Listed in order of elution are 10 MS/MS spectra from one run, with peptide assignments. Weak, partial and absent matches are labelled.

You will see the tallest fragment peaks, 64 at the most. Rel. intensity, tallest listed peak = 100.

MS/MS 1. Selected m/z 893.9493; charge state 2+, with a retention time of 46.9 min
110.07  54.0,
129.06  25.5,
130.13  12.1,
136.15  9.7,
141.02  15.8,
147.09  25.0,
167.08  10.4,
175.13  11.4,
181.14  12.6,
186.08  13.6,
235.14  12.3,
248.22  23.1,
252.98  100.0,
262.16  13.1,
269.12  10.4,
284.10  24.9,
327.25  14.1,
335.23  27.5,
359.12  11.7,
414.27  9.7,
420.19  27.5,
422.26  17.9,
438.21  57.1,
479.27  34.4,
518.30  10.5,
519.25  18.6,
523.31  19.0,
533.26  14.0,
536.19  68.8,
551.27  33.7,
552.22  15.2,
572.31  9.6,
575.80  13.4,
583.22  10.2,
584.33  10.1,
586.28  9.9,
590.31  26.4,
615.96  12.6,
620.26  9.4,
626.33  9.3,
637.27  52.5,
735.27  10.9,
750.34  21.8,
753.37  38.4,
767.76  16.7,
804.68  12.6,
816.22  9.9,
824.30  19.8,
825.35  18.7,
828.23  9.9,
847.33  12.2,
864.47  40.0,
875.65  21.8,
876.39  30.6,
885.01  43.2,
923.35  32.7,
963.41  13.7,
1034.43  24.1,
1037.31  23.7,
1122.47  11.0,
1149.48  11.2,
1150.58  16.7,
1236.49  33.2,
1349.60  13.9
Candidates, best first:
1. HDK[Carbamidomethyl]LSDAVNLTGGSSTK | more likely than not
Peak assignments: 147.09 (y1+); 248.22 (y2+); 335.23 (y3+); 422.26 (y4+); 479.27 (y5+); 536.19 (y6+); 637.27 (y7+); 750.34 (y8+); 864.47 (y9+); 963.41 (y10+); 1034.43 (y11+); 1149.48 (y12+); 1236.49 (y13+); 1349.60 (y14+); 252.98 (b2+); 438.21 (b3+); 551.27 (b4+); 753.37 (b6+); 824.30 (b7+); 923.35 (b8+); 1037.31 (b9+); 1150.58 (b10+); 129.06 (y1-H2O+); 847.33 (y9-NH3+); 235.14 (b2-H2O+); 420.19 (b3-H2O+); 533.26 (b4-H2O+); 735.27 (b6-H2O+); 523.31 (a4+); 519.25 (y6-NH3+ or b9++); 620.26 (b5-H2O+ or y7-NH3+); 885.01 (precursor-H2O++); 552.22 (b4+ 13C)

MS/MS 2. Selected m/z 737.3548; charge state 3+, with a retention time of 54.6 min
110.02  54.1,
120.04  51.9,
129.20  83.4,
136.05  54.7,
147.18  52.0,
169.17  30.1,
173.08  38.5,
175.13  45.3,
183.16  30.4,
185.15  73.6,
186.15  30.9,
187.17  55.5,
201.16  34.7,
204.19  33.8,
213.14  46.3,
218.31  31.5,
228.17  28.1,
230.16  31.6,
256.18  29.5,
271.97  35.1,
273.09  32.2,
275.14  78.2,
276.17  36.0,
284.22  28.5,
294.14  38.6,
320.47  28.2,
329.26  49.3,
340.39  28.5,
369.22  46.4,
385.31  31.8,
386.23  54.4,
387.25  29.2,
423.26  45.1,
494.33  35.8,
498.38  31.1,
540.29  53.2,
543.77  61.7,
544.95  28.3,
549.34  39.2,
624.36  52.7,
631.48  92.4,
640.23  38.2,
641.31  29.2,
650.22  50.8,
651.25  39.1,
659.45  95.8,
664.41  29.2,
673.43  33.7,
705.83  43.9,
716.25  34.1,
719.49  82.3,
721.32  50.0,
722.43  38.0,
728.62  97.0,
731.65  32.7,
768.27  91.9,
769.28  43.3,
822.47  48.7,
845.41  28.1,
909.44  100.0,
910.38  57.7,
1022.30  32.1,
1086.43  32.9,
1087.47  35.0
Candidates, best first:
1. PREDAAQFN[Deamidated]GTLSTATYPNR | about even
2. PREDAAQ[Deamidated]FNGTLSTATYPNR | less likely
Peak assignments, assuming the first: 175.13 (y1+); 386.23 (y3+); 549.34 (y4+); 650.22 (y5+); 721.32 (y6+); 822.47 (y7+); 909.44 (y8+); 1022.30 (y9+); 640.23 (b6+); 320.47 (b6++); 768.27 (b7+); 1087.47 (b10+); 731.65 (precursor-H2O+++); 120.04 (imm(F)); 136.05 (imm(Y)); 769.28 (b7+ 13C); 910.38 (y8+ 13C)

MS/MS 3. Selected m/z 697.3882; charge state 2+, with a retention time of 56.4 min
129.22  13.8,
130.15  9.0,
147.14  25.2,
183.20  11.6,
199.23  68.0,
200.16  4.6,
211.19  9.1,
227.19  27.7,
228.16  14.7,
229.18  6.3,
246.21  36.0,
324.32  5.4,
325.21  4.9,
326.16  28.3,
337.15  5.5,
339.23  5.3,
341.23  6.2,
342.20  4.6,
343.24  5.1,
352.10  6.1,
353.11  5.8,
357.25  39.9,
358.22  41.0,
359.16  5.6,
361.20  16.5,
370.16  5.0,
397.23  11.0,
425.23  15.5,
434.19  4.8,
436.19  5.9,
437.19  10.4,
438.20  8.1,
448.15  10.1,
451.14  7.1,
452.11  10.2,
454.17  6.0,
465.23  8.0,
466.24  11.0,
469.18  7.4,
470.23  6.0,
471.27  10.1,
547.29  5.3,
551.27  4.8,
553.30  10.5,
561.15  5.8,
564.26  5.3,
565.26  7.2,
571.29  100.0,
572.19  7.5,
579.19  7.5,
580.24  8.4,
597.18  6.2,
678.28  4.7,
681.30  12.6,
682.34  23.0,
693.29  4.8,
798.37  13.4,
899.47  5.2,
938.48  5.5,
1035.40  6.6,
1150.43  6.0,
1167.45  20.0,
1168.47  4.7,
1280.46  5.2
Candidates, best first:
1. ILD[Dehydrated]NGTVQPLDVK | more likely than not
2. ILDNGT[Dehydrated]VQPLDVK | less likely
Peak assignments, assuming the first: 147.14 (y1+); 246.21 (y2+); 361.20 (y3+); 571.29 (y5+); 798.37 (y7+); 899.47 (y8+); 1167.45 (y11+); 227.19 (b2+); 324.32 (b3+); 438.20 (b4+); 343.24 (y3-H2O+); 553.30 (y5-H2O+); 681.30 (y6-H2O+); 682.34 (y6-NH3+); 341.23 (y6-H2O++); 938.48 (y9-H2O+); 579.19 (b6-NH3+); 678.28 (b7-NH3+); 199.23 (a2+); 572.19 (y5+ 13C); 1168.47 (y11+ 13C)

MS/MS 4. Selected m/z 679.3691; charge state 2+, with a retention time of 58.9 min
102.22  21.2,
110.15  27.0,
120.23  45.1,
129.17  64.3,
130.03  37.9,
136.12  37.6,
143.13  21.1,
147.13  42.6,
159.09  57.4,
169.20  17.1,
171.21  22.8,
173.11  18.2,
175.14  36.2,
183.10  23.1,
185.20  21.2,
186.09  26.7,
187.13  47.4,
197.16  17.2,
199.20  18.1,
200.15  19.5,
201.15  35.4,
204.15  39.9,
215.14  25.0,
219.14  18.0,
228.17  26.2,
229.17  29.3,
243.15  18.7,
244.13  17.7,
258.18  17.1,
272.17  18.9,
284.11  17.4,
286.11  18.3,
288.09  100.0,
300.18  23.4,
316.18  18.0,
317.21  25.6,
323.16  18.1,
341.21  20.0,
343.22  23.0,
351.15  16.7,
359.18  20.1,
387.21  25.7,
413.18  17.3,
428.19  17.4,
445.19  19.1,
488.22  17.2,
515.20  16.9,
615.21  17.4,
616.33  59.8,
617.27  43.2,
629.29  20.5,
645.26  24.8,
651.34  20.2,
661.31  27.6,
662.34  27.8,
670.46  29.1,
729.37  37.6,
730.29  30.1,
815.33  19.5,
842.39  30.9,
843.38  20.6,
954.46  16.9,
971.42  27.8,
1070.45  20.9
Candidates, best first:
1. TGEVQLLGN[Deamidated]QIGK | more likely than not
2. TGEVQ[Deamidated]LLGNQIGK | less likely
Peak assignments, assuming the first: 147.13 (y1+); 204.15 (y2+); 317.21 (y3+); 445.19 (y4+); 617.27 (y6+); 971.42 (y9+); 159.09 (b2+); 288.09 (b3+); 387.21 (b4+); 515.20 (b5+); 129.17 (y1-H2O+); 186.09 (y2-H2O+); 187.13 (y2-NH3+); 300.18 (y3-NH3+); 359.18 (a4+); 670.46 (precursor-H2O++)

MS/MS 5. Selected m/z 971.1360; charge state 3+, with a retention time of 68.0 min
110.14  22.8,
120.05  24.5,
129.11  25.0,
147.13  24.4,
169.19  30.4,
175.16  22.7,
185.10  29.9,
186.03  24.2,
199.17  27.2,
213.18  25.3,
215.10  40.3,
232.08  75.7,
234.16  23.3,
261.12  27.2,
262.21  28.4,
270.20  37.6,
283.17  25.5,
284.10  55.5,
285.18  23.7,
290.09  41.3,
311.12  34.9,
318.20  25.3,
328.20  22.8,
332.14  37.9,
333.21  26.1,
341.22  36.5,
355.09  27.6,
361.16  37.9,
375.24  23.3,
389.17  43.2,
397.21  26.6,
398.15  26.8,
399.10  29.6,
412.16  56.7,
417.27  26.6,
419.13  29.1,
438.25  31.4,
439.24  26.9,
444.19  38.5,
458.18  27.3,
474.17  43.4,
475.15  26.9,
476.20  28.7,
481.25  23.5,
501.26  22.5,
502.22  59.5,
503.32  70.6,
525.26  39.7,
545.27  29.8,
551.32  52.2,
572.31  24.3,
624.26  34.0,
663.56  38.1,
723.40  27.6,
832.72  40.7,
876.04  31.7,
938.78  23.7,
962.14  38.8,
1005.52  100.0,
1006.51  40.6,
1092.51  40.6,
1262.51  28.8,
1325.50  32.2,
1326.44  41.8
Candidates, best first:
1. AC[Carbamidomethyl]EESAEGQVVSPVNFN[Deamidated]SPGQVVIAGHK | about even
2. AC[Carbamidomethyl]EESAEGQVVSPVN[Deamidated]FNSPGQVVIAGHK | less likely
3. AC[Carbamidomethyl]EESAEGQVVSPVNFNSPGQVVIAGHK picked at isotope +1 | less likely
4. AC[Carbamidomethyl]EESAEGQ[Deamidated]VVSPVNFNSPGQVVIAGHK | less likely
Peak assignments, assuming the first: 147.13 (y1+); 284.10 (y2+); 341.22 (y3+); 412.16 (y4+); 525.26 (y5+); 624.26 (y6+); 723.40 (y7+); 1005.52 (y10+); 503.32 (y10++); 1092.51 (y11+); 832.72 (y16++); 232.08 (b2+); 361.16 (b3+); 962.14 (b9+); 129.11 (y1-H2O+); 110.14 (imm(H)); 120.05 (imm(F)); 1006.51 (y10+ 13C)

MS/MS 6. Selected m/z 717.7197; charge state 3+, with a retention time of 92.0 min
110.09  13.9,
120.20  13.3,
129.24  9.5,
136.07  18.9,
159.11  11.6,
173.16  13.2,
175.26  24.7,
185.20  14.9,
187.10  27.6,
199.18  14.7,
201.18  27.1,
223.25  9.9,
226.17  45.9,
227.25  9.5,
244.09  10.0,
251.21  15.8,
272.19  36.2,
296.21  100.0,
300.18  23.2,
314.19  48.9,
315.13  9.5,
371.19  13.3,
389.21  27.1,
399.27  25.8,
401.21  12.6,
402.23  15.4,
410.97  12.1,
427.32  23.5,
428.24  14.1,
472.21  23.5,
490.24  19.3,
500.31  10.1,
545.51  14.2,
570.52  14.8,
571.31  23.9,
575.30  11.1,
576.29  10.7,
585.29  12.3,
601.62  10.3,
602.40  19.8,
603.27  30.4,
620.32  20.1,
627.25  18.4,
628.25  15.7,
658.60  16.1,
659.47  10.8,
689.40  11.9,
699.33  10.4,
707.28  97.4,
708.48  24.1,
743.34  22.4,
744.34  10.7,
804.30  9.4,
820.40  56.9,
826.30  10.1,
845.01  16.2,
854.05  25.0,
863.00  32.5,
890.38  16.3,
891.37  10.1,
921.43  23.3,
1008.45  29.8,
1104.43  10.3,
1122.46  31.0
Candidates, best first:
1. LSIIPQYTLNSTLSW[Dioxidation]QVR | highly likely
Peak assignments: 402.23 (y3+); 620.32 (y4+); 707.28 (y5+); 820.40 (y6+); 921.43 (y7+); 1008.45 (y8+); 1122.46 (y9+); 863.00 (y14++); 201.18 (b2+); 314.19 (b3+); 427.32 (b4+); 603.27 (y4-NH3+); 296.21 (b3-H2O+); 173.16 (a2+); 136.07 (imm(Y)); 708.48 (y5+ 13C)

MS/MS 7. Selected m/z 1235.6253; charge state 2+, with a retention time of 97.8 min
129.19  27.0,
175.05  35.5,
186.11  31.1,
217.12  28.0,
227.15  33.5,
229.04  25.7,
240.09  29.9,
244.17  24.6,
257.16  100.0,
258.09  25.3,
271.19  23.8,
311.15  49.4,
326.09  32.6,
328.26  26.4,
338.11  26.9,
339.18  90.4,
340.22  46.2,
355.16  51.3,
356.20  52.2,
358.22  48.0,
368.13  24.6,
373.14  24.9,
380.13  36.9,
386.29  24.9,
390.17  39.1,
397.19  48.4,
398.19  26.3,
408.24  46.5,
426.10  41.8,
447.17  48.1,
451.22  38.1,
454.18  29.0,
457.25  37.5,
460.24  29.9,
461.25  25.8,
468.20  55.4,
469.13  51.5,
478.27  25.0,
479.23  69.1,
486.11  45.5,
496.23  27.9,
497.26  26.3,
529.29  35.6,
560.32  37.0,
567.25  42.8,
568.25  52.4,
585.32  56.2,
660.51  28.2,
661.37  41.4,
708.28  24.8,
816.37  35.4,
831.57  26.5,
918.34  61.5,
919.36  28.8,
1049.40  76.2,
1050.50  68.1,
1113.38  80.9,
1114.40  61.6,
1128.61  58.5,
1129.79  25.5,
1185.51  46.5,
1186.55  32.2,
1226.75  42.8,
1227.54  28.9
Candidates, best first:
1. QGAVSAAPFGSASILPISW[Dioxidation]M[Oxidation]YIR | about even
Peak assignments: 175.05 (y1+); 451.22 (y3+); 816.37 (y5+); 186.11 (b2+); 257.16 (b3+); 356.20 (b4+); 585.32 (b7+); 271.19 (y2-NH3+); 240.09 (b3-NH3+); 338.11 (b4-H2O+); 339.18 (b4-NH3+); 496.23 (b6-H2O+); 567.25 (b7-H2O+); 568.25 (b7-NH3+); 229.04 (a3+); 328.26 (a4+); 1226.75 (precursor-H2O++)

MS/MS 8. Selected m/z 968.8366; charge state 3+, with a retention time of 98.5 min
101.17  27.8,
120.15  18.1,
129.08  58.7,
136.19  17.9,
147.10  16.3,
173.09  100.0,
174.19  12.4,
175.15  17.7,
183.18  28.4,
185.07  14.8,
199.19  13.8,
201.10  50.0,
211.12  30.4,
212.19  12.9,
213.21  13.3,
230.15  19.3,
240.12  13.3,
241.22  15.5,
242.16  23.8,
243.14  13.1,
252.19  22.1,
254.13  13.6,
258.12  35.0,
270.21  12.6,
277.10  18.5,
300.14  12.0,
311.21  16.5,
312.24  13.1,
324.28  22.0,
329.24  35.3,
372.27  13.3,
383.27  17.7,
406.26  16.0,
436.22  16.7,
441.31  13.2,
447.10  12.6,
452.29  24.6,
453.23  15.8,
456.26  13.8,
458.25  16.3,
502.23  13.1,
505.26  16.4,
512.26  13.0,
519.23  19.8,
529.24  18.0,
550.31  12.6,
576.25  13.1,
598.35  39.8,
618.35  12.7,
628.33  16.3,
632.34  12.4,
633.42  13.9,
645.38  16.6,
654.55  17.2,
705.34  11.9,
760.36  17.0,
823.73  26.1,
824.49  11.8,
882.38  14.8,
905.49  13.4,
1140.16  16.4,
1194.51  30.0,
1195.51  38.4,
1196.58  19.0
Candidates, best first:
1. SLQEAVM[Oxidation]EEIIKPILPSEW[Dioxidation]LNTSTK | more likely than not
Peak assignments: 147.10 (y1+); 436.22 (y4+); 550.31 (y5+); 1194.51 (y10+); 654.55 (y11++); 823.73 (y14++); 201.10 (b2+); 329.24 (b3+); 458.25 (b4+); 529.24 (b5+); 628.33 (b6+); 129.08 (y1-H2O+); 645.38 (y6-H2O+); 183.18 (b2-H2O+); 311.21 (b3-H2O+); 512.26 (b5-NH3+); 173.09 (a2+); 441.31 (y7++ or b4-NH3+)

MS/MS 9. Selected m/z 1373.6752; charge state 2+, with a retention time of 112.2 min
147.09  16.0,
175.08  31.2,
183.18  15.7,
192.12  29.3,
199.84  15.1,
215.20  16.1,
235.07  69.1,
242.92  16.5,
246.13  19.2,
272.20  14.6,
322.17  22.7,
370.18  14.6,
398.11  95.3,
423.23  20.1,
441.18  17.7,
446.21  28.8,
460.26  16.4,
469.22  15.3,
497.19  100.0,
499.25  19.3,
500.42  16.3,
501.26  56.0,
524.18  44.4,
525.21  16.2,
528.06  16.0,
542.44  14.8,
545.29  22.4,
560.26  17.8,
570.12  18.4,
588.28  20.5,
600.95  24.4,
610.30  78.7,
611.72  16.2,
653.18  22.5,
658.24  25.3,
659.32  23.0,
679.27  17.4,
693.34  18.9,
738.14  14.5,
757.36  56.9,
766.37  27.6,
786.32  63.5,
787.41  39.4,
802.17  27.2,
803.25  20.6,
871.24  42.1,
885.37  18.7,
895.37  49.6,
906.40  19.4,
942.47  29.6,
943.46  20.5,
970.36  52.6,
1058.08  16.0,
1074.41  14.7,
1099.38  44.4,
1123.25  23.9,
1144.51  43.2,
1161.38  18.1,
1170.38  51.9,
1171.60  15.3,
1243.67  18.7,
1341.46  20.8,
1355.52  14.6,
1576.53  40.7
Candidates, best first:
1. [Delta:H(2)C(2)]-AHYVLM[Oxidation]NVEAPQEVIDELETTFR | more likely than not
Peak assignments: 175.08 (y1+); 322.17 (y2+); 423.23 (y3+); 524.18 (y4+); 653.18 (y5+); 766.37 (y6+); 895.37 (y7+); 1576.53 (y13+); 235.07 (b2+); 398.11 (b3+); 497.19 (b4+); 610.30 (b5+); 757.36 (b6+); 871.24 (b7+); 970.36 (b8+); 1099.38 (b9+); 1170.38 (b10+); 370.18 (a3+); 469.22 (a4+); 942.47 (a8+); 525.21 (y4+ 13C)

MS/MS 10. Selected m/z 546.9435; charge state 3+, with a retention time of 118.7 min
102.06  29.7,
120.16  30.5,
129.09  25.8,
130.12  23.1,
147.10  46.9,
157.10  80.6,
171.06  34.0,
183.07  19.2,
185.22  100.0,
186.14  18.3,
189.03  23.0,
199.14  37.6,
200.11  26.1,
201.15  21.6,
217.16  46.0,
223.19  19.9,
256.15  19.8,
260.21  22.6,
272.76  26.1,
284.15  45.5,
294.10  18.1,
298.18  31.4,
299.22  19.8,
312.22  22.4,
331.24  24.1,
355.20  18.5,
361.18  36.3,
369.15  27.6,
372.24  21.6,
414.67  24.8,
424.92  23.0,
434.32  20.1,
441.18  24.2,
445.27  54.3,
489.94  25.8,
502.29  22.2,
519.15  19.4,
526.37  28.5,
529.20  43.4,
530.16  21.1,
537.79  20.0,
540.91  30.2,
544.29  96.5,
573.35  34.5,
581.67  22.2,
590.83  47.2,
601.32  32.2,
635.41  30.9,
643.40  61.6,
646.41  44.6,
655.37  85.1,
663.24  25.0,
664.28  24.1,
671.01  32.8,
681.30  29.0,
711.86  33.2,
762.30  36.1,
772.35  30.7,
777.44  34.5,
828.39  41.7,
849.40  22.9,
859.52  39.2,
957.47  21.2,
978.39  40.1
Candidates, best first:
1. ESIEEAVSEVVNALK plus a sodium ion in place of a proton (+21.982 Da), site not determined | highly likely
Peak assignments: 147.10 (y1+); 260.21 (y2+); 331.24 (y3+); 445.27 (y4+); 223.19 (y4++); 544.29 (y5+); 272.76 (y5++); 643.40 (y6+); 772.35 (y7+); 859.52 (y8+); 590.83 (y11++); 655.37 (y12++); 711.86 (y13++); 217.16 (b2+); 681.30 (b6+); 434.32 (b8++); 129.09 (y1-H2O+); 526.37 (y5-H2O+); 312.22 (b3-H2O+); 441.18 (b4-H2O+); 663.24 (b6-H2O+); 849.40 (b8-H2O+); 489.94 (b9-H2O++); 102.06 (a1+); 189.03 (a2+); 540.91 (precursor-H2O+++)

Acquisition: Derived from Salmonella phage SPN3US. The sample: material: cells; medium: M9CA medium with glucose. Proteins were subjected to digestion with trypsin. Instrument used: Orbitrap Fusion Lumos. MS2 resolution: low (0.5 m/z tolerance).